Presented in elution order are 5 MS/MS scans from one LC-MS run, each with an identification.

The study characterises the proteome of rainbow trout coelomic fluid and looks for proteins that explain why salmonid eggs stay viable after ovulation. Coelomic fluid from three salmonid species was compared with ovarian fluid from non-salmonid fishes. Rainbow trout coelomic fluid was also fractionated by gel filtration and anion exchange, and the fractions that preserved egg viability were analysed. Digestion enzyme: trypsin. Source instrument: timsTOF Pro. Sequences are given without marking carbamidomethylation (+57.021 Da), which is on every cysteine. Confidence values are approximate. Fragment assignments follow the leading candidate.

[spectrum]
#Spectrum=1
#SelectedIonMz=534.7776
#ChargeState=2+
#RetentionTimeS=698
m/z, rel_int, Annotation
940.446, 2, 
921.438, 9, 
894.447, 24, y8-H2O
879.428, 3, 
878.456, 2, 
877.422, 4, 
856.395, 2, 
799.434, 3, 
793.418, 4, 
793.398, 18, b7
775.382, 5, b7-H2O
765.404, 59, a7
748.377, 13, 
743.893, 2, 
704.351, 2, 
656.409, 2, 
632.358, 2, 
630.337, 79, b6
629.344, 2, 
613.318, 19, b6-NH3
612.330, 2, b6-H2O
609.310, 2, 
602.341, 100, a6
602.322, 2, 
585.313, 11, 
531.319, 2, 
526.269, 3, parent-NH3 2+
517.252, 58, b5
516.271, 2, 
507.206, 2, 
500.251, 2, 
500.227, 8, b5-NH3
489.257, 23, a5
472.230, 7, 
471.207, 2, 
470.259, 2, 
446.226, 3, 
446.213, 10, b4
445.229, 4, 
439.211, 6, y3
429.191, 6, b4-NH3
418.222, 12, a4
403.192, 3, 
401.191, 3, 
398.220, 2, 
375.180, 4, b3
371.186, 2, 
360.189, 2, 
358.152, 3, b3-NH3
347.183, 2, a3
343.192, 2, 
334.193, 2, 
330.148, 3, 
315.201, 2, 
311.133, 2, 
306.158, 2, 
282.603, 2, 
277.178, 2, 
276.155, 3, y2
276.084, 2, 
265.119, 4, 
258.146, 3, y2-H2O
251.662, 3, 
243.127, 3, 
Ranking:
1. RMSAALYEK, probability 95%

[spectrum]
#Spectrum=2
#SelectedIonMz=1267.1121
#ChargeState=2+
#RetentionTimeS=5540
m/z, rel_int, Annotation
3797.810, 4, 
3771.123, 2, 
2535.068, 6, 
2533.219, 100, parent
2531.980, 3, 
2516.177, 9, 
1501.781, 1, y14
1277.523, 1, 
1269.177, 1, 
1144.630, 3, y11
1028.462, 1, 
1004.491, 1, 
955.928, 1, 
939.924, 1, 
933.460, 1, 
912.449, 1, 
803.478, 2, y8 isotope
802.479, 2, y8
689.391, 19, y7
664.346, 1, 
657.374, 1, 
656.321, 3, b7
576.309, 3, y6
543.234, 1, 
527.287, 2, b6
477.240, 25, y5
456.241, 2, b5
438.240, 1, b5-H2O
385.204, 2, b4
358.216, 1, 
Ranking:
1. EALAAAEMNMDEIDQVILVGGSTR, probability 90%

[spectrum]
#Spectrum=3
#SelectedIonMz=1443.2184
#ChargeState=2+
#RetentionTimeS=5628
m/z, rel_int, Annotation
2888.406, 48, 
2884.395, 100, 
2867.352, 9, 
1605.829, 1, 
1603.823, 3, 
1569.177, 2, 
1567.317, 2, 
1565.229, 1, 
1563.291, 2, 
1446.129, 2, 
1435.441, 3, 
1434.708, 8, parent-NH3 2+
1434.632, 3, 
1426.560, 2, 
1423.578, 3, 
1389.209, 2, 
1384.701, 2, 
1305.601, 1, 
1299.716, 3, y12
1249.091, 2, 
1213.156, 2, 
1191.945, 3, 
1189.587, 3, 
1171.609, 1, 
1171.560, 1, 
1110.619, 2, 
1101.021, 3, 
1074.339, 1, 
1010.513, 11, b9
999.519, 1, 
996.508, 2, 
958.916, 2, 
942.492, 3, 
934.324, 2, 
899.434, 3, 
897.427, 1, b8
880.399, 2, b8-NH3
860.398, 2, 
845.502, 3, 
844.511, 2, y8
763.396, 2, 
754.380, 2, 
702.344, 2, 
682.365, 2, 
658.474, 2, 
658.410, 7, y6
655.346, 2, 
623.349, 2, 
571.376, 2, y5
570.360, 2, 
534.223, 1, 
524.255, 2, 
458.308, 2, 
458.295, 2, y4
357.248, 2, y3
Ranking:
1. [Gln->pyro-Glu]-QSITQNELICLTDSPQETSVSLTLPK, probability 90%

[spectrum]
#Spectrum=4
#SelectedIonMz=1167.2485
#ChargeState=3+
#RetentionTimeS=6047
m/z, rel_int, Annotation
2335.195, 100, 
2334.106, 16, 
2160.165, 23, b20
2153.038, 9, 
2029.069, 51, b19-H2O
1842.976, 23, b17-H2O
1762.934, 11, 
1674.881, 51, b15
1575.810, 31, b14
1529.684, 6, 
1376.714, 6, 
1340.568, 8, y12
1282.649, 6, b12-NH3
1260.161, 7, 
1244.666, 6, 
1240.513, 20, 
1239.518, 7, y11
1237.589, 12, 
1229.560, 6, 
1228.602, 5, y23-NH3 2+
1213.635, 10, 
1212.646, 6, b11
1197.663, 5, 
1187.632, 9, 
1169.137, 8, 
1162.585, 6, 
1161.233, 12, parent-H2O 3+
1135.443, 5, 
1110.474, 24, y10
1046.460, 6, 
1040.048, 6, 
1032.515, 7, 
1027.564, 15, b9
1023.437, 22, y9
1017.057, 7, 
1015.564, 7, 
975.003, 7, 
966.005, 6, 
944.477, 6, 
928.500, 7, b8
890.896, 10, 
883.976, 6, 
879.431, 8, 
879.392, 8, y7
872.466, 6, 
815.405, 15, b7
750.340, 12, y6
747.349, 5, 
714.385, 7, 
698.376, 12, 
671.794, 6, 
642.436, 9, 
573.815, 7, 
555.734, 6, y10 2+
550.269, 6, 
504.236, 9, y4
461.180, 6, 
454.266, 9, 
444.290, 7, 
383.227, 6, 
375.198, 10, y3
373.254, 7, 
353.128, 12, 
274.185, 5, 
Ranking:
1. TFPNINQLVGQSIYVSVSVLTESGSEM[Oxidation]VEAER, probability 90%

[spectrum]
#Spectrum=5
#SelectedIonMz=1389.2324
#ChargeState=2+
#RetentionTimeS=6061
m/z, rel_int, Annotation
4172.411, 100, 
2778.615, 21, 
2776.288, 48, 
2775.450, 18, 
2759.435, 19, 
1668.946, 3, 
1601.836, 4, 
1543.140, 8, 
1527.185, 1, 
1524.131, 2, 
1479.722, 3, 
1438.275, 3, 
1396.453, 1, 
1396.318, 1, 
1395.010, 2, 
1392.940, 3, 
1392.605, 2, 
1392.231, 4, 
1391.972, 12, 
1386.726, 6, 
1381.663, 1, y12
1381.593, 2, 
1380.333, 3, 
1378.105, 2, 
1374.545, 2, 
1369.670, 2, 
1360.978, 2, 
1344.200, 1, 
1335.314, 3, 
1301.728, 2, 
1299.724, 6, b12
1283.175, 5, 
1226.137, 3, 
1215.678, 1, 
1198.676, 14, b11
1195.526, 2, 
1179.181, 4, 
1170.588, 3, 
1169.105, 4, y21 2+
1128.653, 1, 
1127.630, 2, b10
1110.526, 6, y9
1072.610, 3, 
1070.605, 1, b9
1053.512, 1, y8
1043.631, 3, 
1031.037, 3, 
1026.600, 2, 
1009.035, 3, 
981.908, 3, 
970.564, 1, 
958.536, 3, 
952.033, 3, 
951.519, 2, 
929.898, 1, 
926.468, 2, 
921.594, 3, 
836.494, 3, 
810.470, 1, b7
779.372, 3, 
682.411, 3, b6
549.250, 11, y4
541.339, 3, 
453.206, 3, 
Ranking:
1. DVLLLQQFIGATPTAVGEYLVDCVR, probability 90%